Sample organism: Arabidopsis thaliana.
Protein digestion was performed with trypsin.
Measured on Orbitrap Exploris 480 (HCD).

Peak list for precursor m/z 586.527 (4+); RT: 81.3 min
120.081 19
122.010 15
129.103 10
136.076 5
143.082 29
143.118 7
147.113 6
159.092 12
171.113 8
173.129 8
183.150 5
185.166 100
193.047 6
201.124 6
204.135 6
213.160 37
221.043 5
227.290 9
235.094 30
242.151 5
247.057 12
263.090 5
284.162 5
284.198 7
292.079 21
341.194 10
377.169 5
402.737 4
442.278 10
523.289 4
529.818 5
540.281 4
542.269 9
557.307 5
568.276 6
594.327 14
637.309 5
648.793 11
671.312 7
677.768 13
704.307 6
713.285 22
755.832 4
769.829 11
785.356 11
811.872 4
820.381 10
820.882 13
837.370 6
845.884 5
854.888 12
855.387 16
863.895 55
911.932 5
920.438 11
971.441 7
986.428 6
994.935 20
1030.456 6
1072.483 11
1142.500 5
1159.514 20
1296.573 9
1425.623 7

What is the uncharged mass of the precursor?
2342.079 Da, from (m/z − 1.00728) × 4.

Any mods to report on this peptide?
Yes. Reportable: methylthio (MMTS) blocking on C5.

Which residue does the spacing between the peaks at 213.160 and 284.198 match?
Observed 71.038, residue mass 71.037, matched to alanine (A).

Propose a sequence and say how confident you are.
LVAAC(mmts)ISTIEHSTWNESNHGK [0.99]

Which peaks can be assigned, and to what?
y1 147.11
y2 204.14
y3 341.19
y5 542.27
y6 671.31
y7 785.36
y8 971.44
y9 1072.48
y10 1159.51
y11 1296.57
y11^2 648.79
y12 1425.62
y14^2 820.38
y15^2 863.90
y16^2 920.44
y17^2 994.94
y18^2 1030.46
b2 213.16
b3 284.20
y1-H2O 129.10
y10-NH3 1142.50
y12-H2O^2 704.31
y14-NH3^2 811.87
y15-H2O^2 854.89
y15-NH3^2 855.39
y16-NH3^2 911.93
y17-NH3^2 986.43
a2 185.17
internal AA 143.08
internal VA-CO 143.12
internal VA 171.11
internal IS-CO 173.13
internal AC(mmts)-CO 193.05
internal IS 201.12
internal AC(mmts) 221.04
internal C(mmts)I-CO 235.09
internal VAA 242.15
internal C(mmts)I 263.09
internal AAC(mmts) 292.08
imm. W 159.09
y14^2 M+1 820.88

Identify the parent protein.
Methylcrotonoyl-CoA carboxylase subunit alpha, mitochondrial (MCCA, Q42523), residues 509 to 529; the same sequence is also encoded elsewhere (other genes: 2).

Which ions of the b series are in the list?
b2 and b3.

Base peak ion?
The signal at m/z 185.166 is annotated a2: the first 2 residues (LV), charge 1+, minus CO.

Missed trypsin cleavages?
Zero.